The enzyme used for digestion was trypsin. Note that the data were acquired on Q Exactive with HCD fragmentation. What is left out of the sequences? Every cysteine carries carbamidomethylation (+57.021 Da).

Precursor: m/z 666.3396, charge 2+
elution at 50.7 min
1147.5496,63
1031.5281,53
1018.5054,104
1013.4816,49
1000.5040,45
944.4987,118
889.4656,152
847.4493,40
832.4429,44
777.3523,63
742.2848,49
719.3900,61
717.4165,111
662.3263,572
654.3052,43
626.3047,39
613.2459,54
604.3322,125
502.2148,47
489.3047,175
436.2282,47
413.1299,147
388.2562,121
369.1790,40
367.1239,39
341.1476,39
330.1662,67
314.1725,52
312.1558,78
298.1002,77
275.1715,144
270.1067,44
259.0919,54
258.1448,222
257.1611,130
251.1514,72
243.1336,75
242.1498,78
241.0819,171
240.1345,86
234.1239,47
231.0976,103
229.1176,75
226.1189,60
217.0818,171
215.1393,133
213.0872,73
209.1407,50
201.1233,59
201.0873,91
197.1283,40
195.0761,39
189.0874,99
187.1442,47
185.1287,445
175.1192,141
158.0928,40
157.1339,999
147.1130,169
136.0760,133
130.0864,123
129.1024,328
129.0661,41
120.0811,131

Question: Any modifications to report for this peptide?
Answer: No.

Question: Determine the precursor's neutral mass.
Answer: 1330.665 Da, i.e. (m/z − 1.00728) × 2.

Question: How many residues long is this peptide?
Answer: The peptide is 12 residues long.

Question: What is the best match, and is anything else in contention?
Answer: ALEEGDLDTLQK - almost certain

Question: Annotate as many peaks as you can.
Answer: 129.10 is y_1-H2O, 130.09 is y_1-NH3, 147.11 is y_1, 157.13 is a_2, 185.13 is b_2, 187.14 is int. TL-CO, 189.09 is int. DT-CO, 197.13 is int. TL-H2O, 215.14 is int. TL, 217.08 is int. DT, 231.10 is int. EE-CO, 241.08 is int. EE-H2O, 242.15 is int. LQ, 243.13 is int. LE, 257.16 is y_2-H2O, 258.14 is y_2-NH3, 259.09 is int. EE, 275.17 is y_2, 312.16 is int. LDT-H2O, 314.17 is b_3, 330.17 is int. LDT, 388.26 is y_3, 436.23 is y_8-H2O++, 489.30 is y_4, 604.33 is y_5, 717.42 is y_6, 832.44 is y_7, 889.47 is y_8, 1000.50 is y_9-H2O, 1018.51 is y_9, 1147.55 is y_10
Probably co-isolated: VEASPQSLCALR/2 at m/z 665.84, with 175.12 is y_1, 229.12 is b_2, 719.39 is y_6, 847.45 is y_7, 944.50 is y_8, 1031.53 is y_9